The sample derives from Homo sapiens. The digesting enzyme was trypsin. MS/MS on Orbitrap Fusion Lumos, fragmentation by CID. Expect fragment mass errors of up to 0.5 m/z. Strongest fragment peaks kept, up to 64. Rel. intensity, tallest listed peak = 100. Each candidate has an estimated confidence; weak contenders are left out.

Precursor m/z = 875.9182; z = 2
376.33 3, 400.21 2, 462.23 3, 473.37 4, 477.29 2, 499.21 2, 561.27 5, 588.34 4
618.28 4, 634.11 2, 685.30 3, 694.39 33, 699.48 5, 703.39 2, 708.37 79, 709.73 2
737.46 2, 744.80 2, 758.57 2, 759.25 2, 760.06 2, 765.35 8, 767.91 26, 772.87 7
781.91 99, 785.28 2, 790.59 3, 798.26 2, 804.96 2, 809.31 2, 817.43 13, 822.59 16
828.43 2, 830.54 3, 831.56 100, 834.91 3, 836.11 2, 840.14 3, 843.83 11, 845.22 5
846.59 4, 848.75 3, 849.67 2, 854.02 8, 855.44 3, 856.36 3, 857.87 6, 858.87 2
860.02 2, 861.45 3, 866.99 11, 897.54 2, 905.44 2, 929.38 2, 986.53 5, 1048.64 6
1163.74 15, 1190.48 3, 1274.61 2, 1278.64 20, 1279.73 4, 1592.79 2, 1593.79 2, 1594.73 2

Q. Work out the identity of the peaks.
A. 473.37 = y4, 588.34 = y5, 703.39 = y6, 929.38 = y8, 986.53 = y9, 1190.48 = y11, 462.23 = b2, 561.27 = b3, 618.28 = b4, 765.35 = b5, 822.59 = b6, 1048.64 = b8, 1163.74 = b9, 1278.64 = b10, 708.37 = b11++, 781.91 = b12++, 831.56 = b13++, 685.30 = y6-H2O, 737.46 = a5, 866.99 = p-H2O++, 1279.73 = b10 13C

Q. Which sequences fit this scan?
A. {"(+229.16)-TMVGFGPEDDHFVA": "99%"}

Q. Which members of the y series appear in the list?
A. y4, y5, y6, y8, y9 and y11.